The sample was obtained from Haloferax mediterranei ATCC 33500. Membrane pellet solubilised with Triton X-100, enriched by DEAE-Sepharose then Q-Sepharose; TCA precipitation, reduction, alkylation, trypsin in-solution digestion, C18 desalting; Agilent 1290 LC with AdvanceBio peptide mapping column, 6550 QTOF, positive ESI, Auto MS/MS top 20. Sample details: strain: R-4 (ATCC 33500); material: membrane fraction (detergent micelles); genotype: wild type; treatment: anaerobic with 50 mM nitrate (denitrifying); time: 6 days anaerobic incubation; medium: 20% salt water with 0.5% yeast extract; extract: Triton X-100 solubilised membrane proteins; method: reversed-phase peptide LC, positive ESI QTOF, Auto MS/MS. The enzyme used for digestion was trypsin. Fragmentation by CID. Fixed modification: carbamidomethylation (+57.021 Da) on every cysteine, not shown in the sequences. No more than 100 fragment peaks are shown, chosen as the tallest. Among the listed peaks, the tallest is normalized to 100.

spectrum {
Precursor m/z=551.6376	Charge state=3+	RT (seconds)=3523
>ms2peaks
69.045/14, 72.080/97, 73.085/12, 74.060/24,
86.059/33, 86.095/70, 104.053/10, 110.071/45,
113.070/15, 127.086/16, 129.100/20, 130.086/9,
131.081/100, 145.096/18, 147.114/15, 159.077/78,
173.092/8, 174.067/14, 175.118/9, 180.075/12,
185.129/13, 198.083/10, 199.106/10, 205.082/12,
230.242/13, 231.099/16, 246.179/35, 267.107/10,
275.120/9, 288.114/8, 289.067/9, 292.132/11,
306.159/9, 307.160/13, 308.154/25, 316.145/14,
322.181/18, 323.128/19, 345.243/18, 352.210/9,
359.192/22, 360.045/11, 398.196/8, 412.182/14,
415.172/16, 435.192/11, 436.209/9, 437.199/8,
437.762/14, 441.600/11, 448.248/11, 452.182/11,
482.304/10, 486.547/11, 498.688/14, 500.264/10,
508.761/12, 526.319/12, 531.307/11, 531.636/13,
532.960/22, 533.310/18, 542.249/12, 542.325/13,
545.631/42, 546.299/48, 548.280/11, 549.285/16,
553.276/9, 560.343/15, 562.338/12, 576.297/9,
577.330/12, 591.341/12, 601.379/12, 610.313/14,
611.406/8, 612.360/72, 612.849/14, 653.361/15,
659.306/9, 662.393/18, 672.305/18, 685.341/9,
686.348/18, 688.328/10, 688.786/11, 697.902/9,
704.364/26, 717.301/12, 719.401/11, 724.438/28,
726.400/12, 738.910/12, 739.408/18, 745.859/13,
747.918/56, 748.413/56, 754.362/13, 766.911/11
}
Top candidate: GTGDVTADVLAK(+43.01)HVVK
Assignment confidence: 0.85
Other contenders: another sequence or form (0.15)
PTMs: carbamylation on K12 | Formula: C71H121N21O24 | Monoisotopic mass: 1651.8893 Da | Bond coverage: 10 of 15 | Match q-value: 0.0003 | Precursor neutral mass: 1651.891 Da | Order not fixed by the main ion series: G1-T2, D4-V5, T6-A7, V9-L10, A11-K12
Assignments: 147.114 = y(1); 74.060 = y(1)(2+); 246.179 = y(2); 345.243 = y(3); 482.304 = y(4); 724.438 = y(6); 526.319 = y(9)(2+); 612.360 = y(11)(2+); 719.401 = y(13)(2+); 747.918 = y(14)(2+); 159.077 = b(2); 717.301 = b(8); 704.364 = b(14)(2+); 130.086 = y(1)-NH3; 738.910 = y(14)-H2O(2+); 739.408 = y(14)-NH3(2+); 412.182 = b(5)-H2O; 131.081 = a(2); 545.631 = precursor-H2O(3+); 145.096 = internal TA-CO; 173.092 = internal TA; 185.129 = internal LA; 72.080 = imm V; 86.095 = imm L/I; 110.071 = imm H